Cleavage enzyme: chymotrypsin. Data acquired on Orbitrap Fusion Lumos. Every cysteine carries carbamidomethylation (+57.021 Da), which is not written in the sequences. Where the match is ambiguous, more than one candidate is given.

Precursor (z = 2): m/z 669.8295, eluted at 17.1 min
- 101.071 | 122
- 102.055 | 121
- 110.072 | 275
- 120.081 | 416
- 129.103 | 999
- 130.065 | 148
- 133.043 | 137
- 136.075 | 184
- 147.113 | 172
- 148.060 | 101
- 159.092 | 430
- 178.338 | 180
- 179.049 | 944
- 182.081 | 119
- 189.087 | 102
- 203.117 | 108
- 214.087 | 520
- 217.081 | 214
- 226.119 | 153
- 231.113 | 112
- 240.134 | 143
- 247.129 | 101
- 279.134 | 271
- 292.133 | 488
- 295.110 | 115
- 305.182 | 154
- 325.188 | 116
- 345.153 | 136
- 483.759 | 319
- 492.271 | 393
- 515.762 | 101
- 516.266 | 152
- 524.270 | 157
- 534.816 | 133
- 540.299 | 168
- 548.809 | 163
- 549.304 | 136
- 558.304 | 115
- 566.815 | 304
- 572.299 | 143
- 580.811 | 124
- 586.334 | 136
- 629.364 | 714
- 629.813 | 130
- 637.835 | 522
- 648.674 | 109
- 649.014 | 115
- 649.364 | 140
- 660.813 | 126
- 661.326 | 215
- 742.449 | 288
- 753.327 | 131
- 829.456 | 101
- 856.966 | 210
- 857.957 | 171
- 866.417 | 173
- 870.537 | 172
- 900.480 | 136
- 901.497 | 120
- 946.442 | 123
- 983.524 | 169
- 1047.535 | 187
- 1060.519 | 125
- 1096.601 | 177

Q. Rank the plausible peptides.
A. WGTKIKDAM(ox)IC
P(correct): 99%

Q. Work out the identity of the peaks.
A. {"C(cam) immonium": 133.043, "W immonium": 159.092, "y1": 179.049, "y2": 292.133, "b3": 345.153, "b9-NH3²⁺": 515.762, "b9²⁺": 524.270, "b10-NH3²⁺": 572.299, "b10²⁺": 580.811, "b5": 586.334, "prec-CH4SO²⁺": 637.835, "prec-NH3²⁺": 661.326, "y6": 753.327, "b7": 829.456, "y7": 866.417, "b9": 1047.535}

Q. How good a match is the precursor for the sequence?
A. Calculation gives m/z 669.8309, hence an error of -2.0 ppm.